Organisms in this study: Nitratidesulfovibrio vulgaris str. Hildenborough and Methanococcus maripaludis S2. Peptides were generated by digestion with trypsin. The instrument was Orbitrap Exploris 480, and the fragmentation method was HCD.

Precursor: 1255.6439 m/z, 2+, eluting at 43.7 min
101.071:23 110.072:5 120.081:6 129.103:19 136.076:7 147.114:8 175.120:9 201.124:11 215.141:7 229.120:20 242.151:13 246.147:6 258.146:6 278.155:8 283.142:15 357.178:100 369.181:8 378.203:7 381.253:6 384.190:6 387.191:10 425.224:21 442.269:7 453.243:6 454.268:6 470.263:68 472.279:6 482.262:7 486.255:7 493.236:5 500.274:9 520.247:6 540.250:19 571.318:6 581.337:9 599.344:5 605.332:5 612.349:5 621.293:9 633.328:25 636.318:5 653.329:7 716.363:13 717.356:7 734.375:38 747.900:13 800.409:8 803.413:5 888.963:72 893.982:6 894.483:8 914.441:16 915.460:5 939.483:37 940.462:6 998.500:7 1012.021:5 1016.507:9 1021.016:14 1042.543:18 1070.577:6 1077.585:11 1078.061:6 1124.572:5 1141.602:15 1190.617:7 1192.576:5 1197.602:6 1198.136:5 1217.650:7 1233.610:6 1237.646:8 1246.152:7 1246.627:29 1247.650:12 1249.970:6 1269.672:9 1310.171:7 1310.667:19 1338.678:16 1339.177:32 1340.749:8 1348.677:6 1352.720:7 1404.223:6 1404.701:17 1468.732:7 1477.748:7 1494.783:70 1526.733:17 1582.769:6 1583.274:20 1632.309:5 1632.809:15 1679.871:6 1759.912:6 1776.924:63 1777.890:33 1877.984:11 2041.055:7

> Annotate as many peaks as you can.
147.11 is y1 +K, 278.16 is y2 +M, 425.22 is y3 +F, 540.25 is y4 +D, 653.33 is y5 +I, 800.41 is y6 +F, 914.44 is y7 +N, 1042.54 is y8 +K, 1141.60 is y9 +V, 1269.67 is y11 +GA, 1494.78 is y13 +PQ, 747.90 is y13^2+, 1679.87 is y15 +GQ, 1776.92 is y16 +P, 888.96 is y16^2+, 1877.98 is y17 +T, 939.48 is y17^2+, 2041.06 is y18 +Y, 1021.02 is y18^2+, 1198.14 is y21^2+ +LQI, 229.12 is b2 +DL, 357.18 is b3 +Q, 470.26 is b4 +I, 633.33 is b5 +Y, 734.38 is b6 +T, 1016.51 is b9 +PGQ, 1468.73 is b14, 129.10 is y1-18, 636.32 is y5-17, 1124.57 is y9-17, 1477.75 is y13-17, 803.41 is y14-17^2+, 1759.91 is y16-17, 1012.02 is y18-18^2+, 453.24 is b4-17, 716.36 is b6-18, 717.36 is b6-17, 998.50 is b9-18, 201.12 is a2, 442.27 is a4, 605.33 is a5, 1246.63 is parent-18^2+, 242.15 is internal LQ, 283.14 is internal PGQ, 378.20 is internal IYT, 384.19 is internal TPGQ, 101.07 is immonium Q, 120.08 is immonium F, 136.08 is immonium Y

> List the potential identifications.
DLQIYTPGQPQGAVKNFIDFMK (0.99)

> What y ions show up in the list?
y1, y2, y3, y4, y5, y6, y7, y8, y9, y11, y13, y15, y16, y17, y18 and y21.

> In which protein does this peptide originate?
Phosphate-binding protein (pstS, Q728X5, Nitratidesulfovibrio vulgaris), residues 232 to 253.

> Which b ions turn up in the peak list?
b2, b3, b4, b5, b6, b9 and b14.

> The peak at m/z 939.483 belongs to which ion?
What appears at m/z 939.483 is y17^2+, namely the last 17 residues (TPGQPQGAVKNFIDFMK), charge 2+.